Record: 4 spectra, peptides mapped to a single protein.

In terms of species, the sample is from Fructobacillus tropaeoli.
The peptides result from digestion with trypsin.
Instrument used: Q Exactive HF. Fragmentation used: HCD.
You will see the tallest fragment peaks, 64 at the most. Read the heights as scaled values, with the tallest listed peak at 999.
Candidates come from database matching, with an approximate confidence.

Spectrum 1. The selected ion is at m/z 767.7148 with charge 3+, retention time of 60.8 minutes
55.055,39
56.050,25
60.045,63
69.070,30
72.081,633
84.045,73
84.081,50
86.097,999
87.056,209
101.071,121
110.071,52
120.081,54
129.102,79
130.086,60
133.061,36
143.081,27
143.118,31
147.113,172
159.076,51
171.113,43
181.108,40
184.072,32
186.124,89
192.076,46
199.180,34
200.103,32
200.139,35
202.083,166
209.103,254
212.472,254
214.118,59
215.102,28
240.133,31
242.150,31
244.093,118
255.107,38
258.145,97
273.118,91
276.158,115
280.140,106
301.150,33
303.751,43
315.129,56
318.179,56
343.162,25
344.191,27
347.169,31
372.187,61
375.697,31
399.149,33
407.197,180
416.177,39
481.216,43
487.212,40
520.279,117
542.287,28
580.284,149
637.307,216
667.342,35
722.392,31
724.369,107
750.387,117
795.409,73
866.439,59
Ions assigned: 147.113 y(1)+ +K, 276.158 y(2)+ +E, 407.197 y(3)+ +M, 520.279 y(4)+ +L, 667.342 y(5)+ +F, 724.369 y(6)+ +G, 795.409 y(7)+ +A, 866.439 y(8)+ +A, 209.103 b(2)+ +AH, 280.140 b(3)+ +A, 481.216 b(5)+ +SN, 580.284 b(6)+ +V, 637.307 b(7)+ +G, 750.387 b(8)+ +I, 375.697 b(8)++, 129.102 y(1)-H2O+, 130.086 y(1)-NH3+, 258.145 y(2)-H2O+, 181.108 a(2)+, 722.392 a(8)+, 143.081 int(AA), 143.118 int(GI-CO), 159.076 int(AS), 171.113 int(GI), 184.072 int(SN-H2O), 186.124 int(NV-CO), 200.103 int(QA), 202.083 int(SN), 214.118 int(NV), 215.102 int(VD), 242.150 int(GIA), 244.093 int(DQ), 255.107 int(ASN-H2O), 273.118 int(ASN), 301.150 int(SNV), 315.129 int(DQA), 318.179 int(GFL), 343.162 int(VDQ), 347.169 int(AAGF), 372.187 int(ASNV), 416.177 int(SNVD), 60.045 immonium S, 72.081 immonium V, 84.045 immonium E-H2O, 84.081 immonium K-NH3, 86.097 immonium L/I, 87.056 immonium N, 101.071 immonium Q, 110.071 immonium H, 120.081 immonium F
Suggested sequence: AHASNVGIASNVDQAAAGFLMEK
P(correct): 99%
Competing matches: -

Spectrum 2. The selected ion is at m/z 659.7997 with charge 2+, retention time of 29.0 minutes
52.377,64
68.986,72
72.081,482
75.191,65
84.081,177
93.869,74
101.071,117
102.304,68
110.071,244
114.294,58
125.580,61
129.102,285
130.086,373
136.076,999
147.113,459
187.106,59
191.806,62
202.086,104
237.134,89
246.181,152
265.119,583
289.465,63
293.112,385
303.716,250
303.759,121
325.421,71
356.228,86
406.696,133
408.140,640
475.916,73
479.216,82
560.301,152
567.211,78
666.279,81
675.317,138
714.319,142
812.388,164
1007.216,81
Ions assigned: 147.113 y(1)+ +K, 246.181 y(2)+ +V, 560.301 y(5)+ +GEQ, 812.388 y(7)+ +HD, 406.696 y(7)++, 293.112 b(2)+ +YE, 408.140 b(3)+ +D, 129.102 y(1)-H2O+, 130.086 y(1)-NH3+, 356.228 y(3)-H2O+, 265.119 a(2)+, 237.134 int(VH), 72.081 immonium V, 84.081 immonium K-NH3, 101.071 immonium Q, 110.071 immonium H, 136.076 immonium Y
Suggested sequence: YEDVHDGEQVK
P(correct): 99%
Competing matches: -

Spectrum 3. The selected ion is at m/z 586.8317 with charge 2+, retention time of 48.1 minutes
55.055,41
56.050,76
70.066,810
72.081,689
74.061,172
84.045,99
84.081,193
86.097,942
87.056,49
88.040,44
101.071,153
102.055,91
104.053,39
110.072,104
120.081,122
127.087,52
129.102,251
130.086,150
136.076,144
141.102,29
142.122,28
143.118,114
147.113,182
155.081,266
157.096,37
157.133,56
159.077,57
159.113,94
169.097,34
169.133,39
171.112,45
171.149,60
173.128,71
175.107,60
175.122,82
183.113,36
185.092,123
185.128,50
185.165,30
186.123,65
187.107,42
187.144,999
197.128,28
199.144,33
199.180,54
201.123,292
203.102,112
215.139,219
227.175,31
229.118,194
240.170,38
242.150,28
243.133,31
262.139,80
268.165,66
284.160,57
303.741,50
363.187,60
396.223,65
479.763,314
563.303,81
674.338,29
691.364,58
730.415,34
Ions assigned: 147.113 y(1)+ +K, 262.139 y(2)+ +D, 363.187 y(3)+ +T, 563.303 y(5)+ +SL, 691.364 y(6)+ +Q, 479.763 y(9)++ +PGI, 215.139 b(2)+ +TL, 129.102 y(1)-H2O+, 130.086 y(1)-NH3+, 674.338 y(6)-NH3+, 197.128 b(2)-H2O+, 74.061 a(1)+, 187.144 a(2)+, 127.087 int(PG-CO), 143.118 int(GI-CO), 155.081 int(PG), 171.112 int(GI), 173.128 int(SL-CO), 183.113 int(SL-H2O), 201.123 int(SL), 242.150 int(IQ), 268.165 int(LPG), 396.223 int(PGIQ), 70.066 immonium P, 84.045 immonium Q-NH3, 84.081 immonium K-NH3, 86.097 immonium L/I, 88.040 immonium D, 101.071 immonium Q
Suggested sequence: TLPGIQSLTDK
P(correct): 99%
Competing matches: -

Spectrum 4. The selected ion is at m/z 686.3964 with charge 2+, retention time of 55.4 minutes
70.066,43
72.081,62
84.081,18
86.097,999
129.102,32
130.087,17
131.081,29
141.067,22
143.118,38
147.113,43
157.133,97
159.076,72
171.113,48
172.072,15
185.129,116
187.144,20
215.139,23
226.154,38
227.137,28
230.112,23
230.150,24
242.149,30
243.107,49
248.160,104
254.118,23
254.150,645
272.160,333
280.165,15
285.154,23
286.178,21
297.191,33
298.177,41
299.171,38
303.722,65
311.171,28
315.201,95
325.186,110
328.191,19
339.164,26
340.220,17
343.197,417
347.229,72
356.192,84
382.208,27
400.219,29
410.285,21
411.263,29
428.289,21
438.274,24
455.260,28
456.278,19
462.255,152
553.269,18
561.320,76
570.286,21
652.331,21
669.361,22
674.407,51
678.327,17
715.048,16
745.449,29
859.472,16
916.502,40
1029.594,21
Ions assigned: 147.113 y(1)+ +K, 248.160 y(2)+ +T, 347.229 y(3)+ +V, 462.255 y(4)+ +D, 561.320 y(5)+ +V, 674.407 y(6)+ +L, 745.449 y(7)+ +A, 916.502 y(9)+ +GN, 1029.594 y(10)+ +I, 159.076 b(2)+ +GT, 272.160 b(3)+ +L, 343.197 b(4)+ +A, 456.278 b(5)+ +I, 129.102 y(1)-H2O+, 130.087 y(1)-NH3+, 230.150 y(2)-H2O+, 141.067 b(2)-H2O+, 254.150 b(3)-H2O+, 325.186 b(4)-H2O+, 438.274 b(5)-H2O+, 131.081 a(2)+, 315.201 a(4)+, 428.289 a(5)+, 143.118 int(IG-CO), 157.133 int(LA-CO), 171.113 int(IG), 172.072 int(GN), 185.129 int(LA), 187.144 int(TL-CO), 215.139 int(TL), 242.149 int(AIG), 243.107 int(GNA), 285.154 int(IGN), 286.178 int(TLA), 299.171 int(NAL), 356.192 int(AIGN), 72.081 immonium V, 84.081 immonium K-NH3, 86.097 immonium L/I
Suggested sequence: GTLAIGNALVDVTK
P(correct): 99%
Competing matches: -

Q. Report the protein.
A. Phosphoglycerate kinase (pgk, A0A3F3H4C0).

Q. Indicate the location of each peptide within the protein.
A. YEDVHDGEQVK (120-130), AHASNVGIASNVDQAAAGFLMEK (162-184), GTLAIGNALVDVTK (339-352), TLPGIQSLTDK (395-405).

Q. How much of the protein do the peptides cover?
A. Of the 405 residues in the protein, the peptides cover 59, or 15%.